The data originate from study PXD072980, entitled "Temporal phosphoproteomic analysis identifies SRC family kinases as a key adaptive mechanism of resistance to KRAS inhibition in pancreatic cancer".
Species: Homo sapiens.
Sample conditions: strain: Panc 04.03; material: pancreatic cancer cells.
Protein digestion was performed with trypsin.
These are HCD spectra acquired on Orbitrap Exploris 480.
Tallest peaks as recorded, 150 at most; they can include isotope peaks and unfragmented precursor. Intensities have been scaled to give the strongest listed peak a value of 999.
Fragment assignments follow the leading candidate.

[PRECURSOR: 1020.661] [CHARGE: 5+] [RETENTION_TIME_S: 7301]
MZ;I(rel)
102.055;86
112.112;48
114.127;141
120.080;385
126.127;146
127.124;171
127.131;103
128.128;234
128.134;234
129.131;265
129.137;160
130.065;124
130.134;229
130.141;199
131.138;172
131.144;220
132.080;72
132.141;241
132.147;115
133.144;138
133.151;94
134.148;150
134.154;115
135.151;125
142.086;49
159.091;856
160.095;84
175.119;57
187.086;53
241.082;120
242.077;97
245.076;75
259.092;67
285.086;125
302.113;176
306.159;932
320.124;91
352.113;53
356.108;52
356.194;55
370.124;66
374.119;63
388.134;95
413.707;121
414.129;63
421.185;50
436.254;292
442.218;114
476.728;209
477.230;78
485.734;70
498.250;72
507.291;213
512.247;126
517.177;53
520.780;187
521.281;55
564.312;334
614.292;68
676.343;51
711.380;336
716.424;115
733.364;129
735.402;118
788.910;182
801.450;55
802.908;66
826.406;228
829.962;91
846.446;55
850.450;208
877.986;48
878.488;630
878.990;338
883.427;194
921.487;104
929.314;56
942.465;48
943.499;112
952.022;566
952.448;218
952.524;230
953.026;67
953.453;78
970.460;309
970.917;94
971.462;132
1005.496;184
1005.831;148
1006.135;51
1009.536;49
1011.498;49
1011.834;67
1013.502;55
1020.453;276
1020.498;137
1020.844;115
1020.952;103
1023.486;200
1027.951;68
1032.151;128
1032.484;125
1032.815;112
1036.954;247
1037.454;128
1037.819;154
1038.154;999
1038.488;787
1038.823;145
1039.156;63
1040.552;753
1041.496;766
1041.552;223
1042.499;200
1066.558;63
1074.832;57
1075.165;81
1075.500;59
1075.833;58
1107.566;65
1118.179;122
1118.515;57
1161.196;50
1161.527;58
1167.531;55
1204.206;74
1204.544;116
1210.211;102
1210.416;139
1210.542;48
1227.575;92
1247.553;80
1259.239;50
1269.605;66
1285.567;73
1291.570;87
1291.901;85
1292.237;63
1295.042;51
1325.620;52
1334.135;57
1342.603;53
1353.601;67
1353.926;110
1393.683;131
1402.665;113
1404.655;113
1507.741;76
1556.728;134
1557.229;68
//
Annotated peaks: 175.119: y1 +R, 306.159: y2 +M, 421.185: y3 +D, 676.343: y6 +GVV, 733.364: y7 +G, 846.446: y8 +L, 943.499: y9 +P, 1040.552: y10 +P, 520.780: y10^2, 801.450: y12^2 +K(tmtpro)E, 829.962: y13^2 +G, 878.488: y14^2 +P, 952.022: y15^2 +F, 1009.536: y16^2 +D, 1066.558: y17^2 +N, 1269.605: y19^2 +YY(ph), 1556.728: y24^2, 1038.154: y24^3, 1210.211: y28^3, 1291.570: y30^3 +DE, 1353.601: y31^3 +W, 436.254: b1 +(tmtpro)-M, 507.291: b2 +A, 564.312: b3 +G, 711.380: b4 +F, 826.406: b5 +D, 883.427: b6 +G, 970.460: b7 +S, 1041.496: b8 +A, 1227.575: b9 +W, 1342.603: b10 +D, 952.448: b7-18, 1023.486: b8-18, 942.465: a7, 1013.502: a8, 241.082: EE-18 internal, 245.076: DE internal, 259.092: EE internal, 302.113: WD internal, 320.124: GFD internal, 356.108: DEE-18 internal, 370.124: EEE-18 internal, 374.119: DEE internal, 388.134: EEE internal, 517.177: EEEE internal, 716.424: PGK(tmtpro)E internal, 102.055: imm. E, 120.080: imm. F, 159.091: imm. W, 126.127: tag reporter, 127.124: tag reporter, 127.131: tag reporter, 128.128: tag reporter, 128.134: tag reporter, 129.131: tag reporter, 129.137: tag reporter, 130.134: tag reporter, 130.141: tag reporter, 131.138: tag reporter, 131.144: tag reporter, 132.141: tag reporter, 132.147: tag reporter, 133.144: tag reporter, 133.151: tag reporter, 134.148: tag reporter, 134.154: tag reporter, 135.151: tag reporter, 160.095: imm. W M+1, 521.281: y10^2 M+1, 878.990: y14^2 M+1, 952.524: y15^2 M+1, 953.026: y15^2 M+2, 953.453: b7-18 M+1, 971.462: b7 M+1, 1038.488: y24^3 M+1, 1038.823: y24^3 M+2, 1039.156: y24^3 M+3, 1041.552: y10 M+1, 1042.499: b8 M+1, 1210.542: y28^3 M+1, 1291.901: y30^3 M+1, 1292.237: y30^3 M+2, 1353.926: y31^3 M+1, 1557.229: y24^2 M+1
Putative peptide: (tmtpro)-MAGFDGSAWDEEEEEPPDHQYY(ph)NDFPGK(tmtpro)EPPLGGVVDMR - 0.55 or (tmtpro)-MAGFDGSAWDEEEEEPPDHQY(ph)YNDFPGK(tmtpro)EPPLGGVVDMR - 0.45
Observed mass: 5098.269 Da